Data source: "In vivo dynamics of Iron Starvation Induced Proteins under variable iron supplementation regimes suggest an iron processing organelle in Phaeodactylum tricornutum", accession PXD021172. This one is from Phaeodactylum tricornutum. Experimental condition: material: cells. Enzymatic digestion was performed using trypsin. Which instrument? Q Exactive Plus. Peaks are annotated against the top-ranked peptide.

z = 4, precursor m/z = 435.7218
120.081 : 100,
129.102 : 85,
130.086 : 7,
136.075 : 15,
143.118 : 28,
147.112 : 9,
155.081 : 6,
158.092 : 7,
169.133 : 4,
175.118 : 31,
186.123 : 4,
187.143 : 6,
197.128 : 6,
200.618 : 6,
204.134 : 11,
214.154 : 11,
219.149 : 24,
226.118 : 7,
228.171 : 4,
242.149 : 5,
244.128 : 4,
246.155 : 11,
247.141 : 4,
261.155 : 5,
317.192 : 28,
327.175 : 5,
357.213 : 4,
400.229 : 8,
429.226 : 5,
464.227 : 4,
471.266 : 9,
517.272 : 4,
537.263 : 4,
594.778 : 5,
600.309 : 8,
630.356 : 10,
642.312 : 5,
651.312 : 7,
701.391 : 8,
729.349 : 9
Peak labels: 120.081 -> imm F; 175.118 -> y1; 317.192 -> y3; 219.149 -> a2; 246.155 -> y2; 471.266 -> y5-CH4SO; 729.349 -> y7-CH4SO; 600.309 -> y6-CH4SO; 400.229 -> y4-CH4SO; 158.092 -> y1-NH3; 464.227 -> y4; 357.213 -> internal KLD; 247.141 -> b2
Likeliest peptide: FVKLDTDKEEAM[Oxidation]AAR [0.90]
Modified residues: oxidation on M12
Formula: C74H122N20O26S
Precursor mass error: +1.2 ppm
Backbone bonds with an ion: 5 of 14
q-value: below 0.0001
Protein match: Thioredoxin y (Trx-y, B5Y525)
Position in protein: 104-118
Organism: Phaeodactylum tricornutum